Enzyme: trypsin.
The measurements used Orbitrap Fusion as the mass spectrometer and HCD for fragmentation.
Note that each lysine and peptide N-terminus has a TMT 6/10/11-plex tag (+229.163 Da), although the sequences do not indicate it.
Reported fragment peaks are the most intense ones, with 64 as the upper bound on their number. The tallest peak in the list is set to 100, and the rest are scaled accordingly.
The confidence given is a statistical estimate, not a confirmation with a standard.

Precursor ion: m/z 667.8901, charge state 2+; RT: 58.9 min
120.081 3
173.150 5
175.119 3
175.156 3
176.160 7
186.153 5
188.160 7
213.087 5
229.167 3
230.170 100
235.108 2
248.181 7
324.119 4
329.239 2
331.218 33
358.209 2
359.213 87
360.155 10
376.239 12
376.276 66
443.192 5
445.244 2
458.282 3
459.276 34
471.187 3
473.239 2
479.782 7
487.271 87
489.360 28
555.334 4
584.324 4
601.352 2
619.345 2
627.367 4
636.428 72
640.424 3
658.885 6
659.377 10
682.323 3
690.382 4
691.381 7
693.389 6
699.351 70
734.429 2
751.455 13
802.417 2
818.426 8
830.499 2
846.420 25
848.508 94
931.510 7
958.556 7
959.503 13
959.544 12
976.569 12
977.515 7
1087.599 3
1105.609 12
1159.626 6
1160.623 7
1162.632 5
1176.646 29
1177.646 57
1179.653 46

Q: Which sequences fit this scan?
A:
  EQPDFLK [very high]

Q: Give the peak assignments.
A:
m/z 376.276: y1+
m/z 489.360: y2+
m/z 636.428: y3+
m/z 751.455: y4+
m/z 848.508: y5+
m/z 976.569: y6+
m/z 359.213: b1+
m/z 487.271: b2+
m/z 584.324: b3+
m/z 699.351: b4+
m/z 846.420: b5+
m/z 959.503: b6+
m/z 734.429: y4-NH3+
m/z 830.499: y5-H2O+
m/z 958.556: y6-H2O+
m/z 959.544: y6-NH3+
m/z 479.782: y6-H2O++
m/z 682.323: b4-NH3+
m/z 331.218: a1+
m/z 459.276: a2+
m/z 818.426: a5+
m/z 931.510: a6+
m/z 658.885: parent-H2O++
m/z 659.377: parent-NH3++
m/z 213.087: int PD
m/z 360.155: int PDF
m/z 473.239: int PDFL
m/z 120.081: immonium F
m/z 230.170: tag ion

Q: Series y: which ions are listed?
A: y1, y2, y3, y4, y5 and y6.

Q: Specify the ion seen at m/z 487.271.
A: The peak at m/z 487.271 is the ion b2+, which here means the first 2 residues (EQ), charge 1+.

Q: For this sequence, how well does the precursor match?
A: A theoretical m/z of 667.8896 puts the error at +0.7 ppm.